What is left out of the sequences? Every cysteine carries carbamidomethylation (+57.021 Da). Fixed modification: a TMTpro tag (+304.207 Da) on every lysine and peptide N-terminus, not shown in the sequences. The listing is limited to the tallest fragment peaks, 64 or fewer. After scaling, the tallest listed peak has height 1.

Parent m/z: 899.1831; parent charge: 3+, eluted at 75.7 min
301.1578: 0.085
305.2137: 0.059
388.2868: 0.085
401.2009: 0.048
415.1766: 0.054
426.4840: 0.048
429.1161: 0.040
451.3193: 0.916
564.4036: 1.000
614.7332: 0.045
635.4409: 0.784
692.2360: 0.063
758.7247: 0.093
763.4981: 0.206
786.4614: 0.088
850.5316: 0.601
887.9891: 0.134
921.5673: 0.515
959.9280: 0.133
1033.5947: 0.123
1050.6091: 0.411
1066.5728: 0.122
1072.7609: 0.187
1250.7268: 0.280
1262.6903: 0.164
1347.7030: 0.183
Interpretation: MRLEGQLEALSLEASQALK
Estimated confidence: 0.90
Alternatives: -
Mods: only the fixed ones; Molecular formula: C105[13C]14H205N27[15N]4O36S; Precursor error: +1.5 ppm; Intensity explained: 78%; Observed mass: 2694.527 Da; Order taken from the database: M1-L10, S11-L12
What each peak is: 305.2137 = intact tag, 401.2009 = internal EALS, 451.3193 = y(1), 564.4036 = y(2), 635.4409 = y(3), 763.4981 = y(4), 850.5316 = y(5), 887.9891 = b(13)^2+, 921.5673 = y(6), 1050.6091 = y(7), 1066.5728 = b(17)^2+, 1250.7268 = y(9)

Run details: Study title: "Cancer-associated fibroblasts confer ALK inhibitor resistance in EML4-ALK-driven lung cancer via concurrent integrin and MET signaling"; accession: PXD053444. Sample origin: Homo sapiens. Experimental condition: run type: fraction series; extract: whole proteome (no phospho-enrichment); tmt channels: vehicle (DMSO) or ALK inhibitor (AL1), monoculture or coculture with fibroblasts, 4 replicates each; fraction: 18. The proteins were cleaved with trypsin. The instrument was Q Exactive.